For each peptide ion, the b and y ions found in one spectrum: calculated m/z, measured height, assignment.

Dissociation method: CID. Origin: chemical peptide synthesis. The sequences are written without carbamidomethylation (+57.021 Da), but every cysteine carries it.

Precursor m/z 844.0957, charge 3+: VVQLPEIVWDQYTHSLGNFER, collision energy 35
327.2027 6 b(3)
440.2867 5 b(4)
622.2944 1 y(5)
822.4105 2 y(7)
826.8762 5 y(13)²⁺
876.4105 5 y(14)²⁺
932.9525 2 y(15)²⁺
997.4738 1 y(16)²⁺
1046.0001 100 y(17)²⁺
1102.5422 26 y(18)²⁺
1166.5715 35 y(19)²⁺

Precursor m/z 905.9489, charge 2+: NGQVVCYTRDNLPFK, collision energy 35
294.1812 3 y(2)
300.1302 8 b(3)
391.2340 50 y(3)
399.1987 6 b(4)
445.2481 1 y(7)²⁺
498.2671 3 b(5)
504.3181 6 y(4)
618.3610 24 y(5)
654.2935 4 b(11)²⁺
657.3190 4 y(10)²⁺
658.2977 1 b(6)
706.8532 8 y(11)²⁺
710.8355 6 b(12)²⁺
733.3879 6 y(6)
756.3874 6 y(12)²⁺
759.3619 5 b(13)²⁺
820.4167 6 y(13)²⁺
821.3610 3 b(7)
832.8961 3 b(14)²⁺
848.9274 9 y(14)²⁺
889.4890 13 y(7)
990.5367 9 y(8)
1078.5099 6 b(9)
1153.6000 10 y(9)
1193.5367 42 b(10)
1307.5797 12 b(11)
1313.6307 20 y(10)
1412.6991 15 y(11)
1420.6638 100 b(12)
1511.7675 5 y(12)
1664.7849 5 b(14)

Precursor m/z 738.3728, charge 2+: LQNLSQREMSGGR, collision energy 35
232.1404 2 y(2)
242.1499 26 b(2)
289.1619 13 y(3)
356.1928 36 b(3)
376.1939 23 y(4)
396.6927 4 y(7)²⁺
420.7379 1 b(7)²⁺
460.7220 11 y(8)²⁺
469.2769 14 b(4)
485.2592 5 b(8)²⁺
504.2380 13 y(9)²⁺
507.2344 100 y(5)
550.7795 4 b(9)²⁺
556.3090 7 b(5)
560.7800 21 y(10)²⁺
617.8015 21 y(11)²⁺
622.8062 5 b(11)²⁺
636.2770 60 y(6)
651.3170 7 b(12)²⁺
681.8307 12 y(12)²⁺
684.3675 11 b(6)
792.3781 5 y(7)
840.4686 29 b(7)
920.4366 4 y(8)
969.5112 73 b(8)
1007.4687 7 y(9)
1100.5518 33 b(9)
1120.5527 4 y(10)
1187.5837 14 b(10)
1234.5957 4 y(11)
1244.6052 7 b(11)
1301.6267 43 b(12)

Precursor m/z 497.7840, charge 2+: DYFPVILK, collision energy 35
236.6783 3 y(4)²⁺
260.1969 1 y(2)
279.0975 37 b(2)
358.7389 4 y(6)²⁺
426.1660 21 b(3)
569.4021 50 y(5)
716.4705 100 y(6)
735.3712 2 b(6)
848.4553 3 b(7)

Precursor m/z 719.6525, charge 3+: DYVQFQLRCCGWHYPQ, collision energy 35
244.1292 7 y(2)
279.0975 10 b(2)
378.1660 10 b(3)
407.1925 3 y(3)
474.1951 2 y(7)²⁺
506.2245 3 b(4)
525.7720 8 b(8)²⁺
544.2514 7 y(4)
554.2104 5 y(8)²⁺
605.7873 8 b(9)²⁺
632.2609 41 y(9)²⁺
653.2930 14 b(5)
685.8026 12 b(10)²⁺
688.8030 20 y(10)²⁺
730.3307 3 y(5)
752.8323 15 y(11)²⁺
781.3515 8 b(6)
787.3522 8 y(6)
807.3530 10 b(12)²⁺
826.3665 68 y(12)²⁺
875.8825 8 b(13)²⁺
890.3958 100 y(13)²⁺
894.4356 12 b(7)
939.9300 76 y(14)²⁺
947.3829 14 y(7)
957.4141 32 b(14)²⁺
1005.9406 53 b(15)²⁺
1021.4616 7 y(15)²⁺
1050.5367 2 b(8)
1107.4135 7 y(8)

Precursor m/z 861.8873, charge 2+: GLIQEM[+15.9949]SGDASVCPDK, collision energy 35
262.1397 3 y(2)
284.1969 2 b(3)
359.1925 48 y(3)
412.2554 4 b(4)
446.1975 2 y(8)²⁺
474.7082 2 y(9)²⁺
518.2242 2 y(10)²⁺
519.2231 100 y(4)
541.2980 8 b(5)
591.7419 2 y(11)²⁺
618.2916 16 y(5)
656.2632 2 y(12)²⁺
688.3334 11 b(6)
705.3236 43 y(6)
720.2925 30 y(13)²⁺
775.3655 14 b(7)
776.3607 52 y(7)
832.3869 5 b(8)
833.3766 5 y(15)²⁺
891.3876 11 y(8)
947.4139 17 b(9)
948.4091 25 y(9)
1018.4510 27 b(10)
1035.4412 31 y(10)
1105.4830 8 b(11)
1182.4766 25 y(11)
1204.5514 44 b(12)
1311.5192 27 y(12)
1364.5820 48 b(13)
1439.5778 11 y(13)
1576.6617 6 b(15)

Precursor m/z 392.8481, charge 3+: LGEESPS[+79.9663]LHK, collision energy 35
147.1128 5 y(1)
171.1128 27 b(2)
199.1315 4 y(3)²⁺
282.6307 10 y(4)²⁺
284.1717 3 y(2)
300.1554 6 b(3)
331.1571 17 y(5)²⁺
374.6731 24 y(6)²⁺
429.1980 11 b(4)
439.1944 4 y(7)²⁺
503.7157 12 y(8)²⁺
516.2300 7 b(5)
532.2264 100 y(9)²⁺
564.2542 4 y(4)
661.3069 5 y(5)
748.3389 3 y(6)
877.3815 1 y(7)

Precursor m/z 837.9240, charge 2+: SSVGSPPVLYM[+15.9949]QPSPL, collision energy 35
413.2395 23 y(4)
418.1932 15 b(5)
515.2460 9 b(6)
541.2980 10 y(5)
688.3334 44 y(6)
711.3672 96 b(8)
824.4512 51 b(9)
851.3968 34 y(7)
964.4808 100 y(8)
987.5146 23 b(10)
1134.5499 14 b(11)
1160.6021 8 y(10)
1257.6548 68 y(11)
1262.6085 17 b(12)
1344.6868 1 y(12)
1359.6613 3 b(13)
1401.7083 1 y(13)
1446.6934 39 b(14)
1543.7461 1 b(15)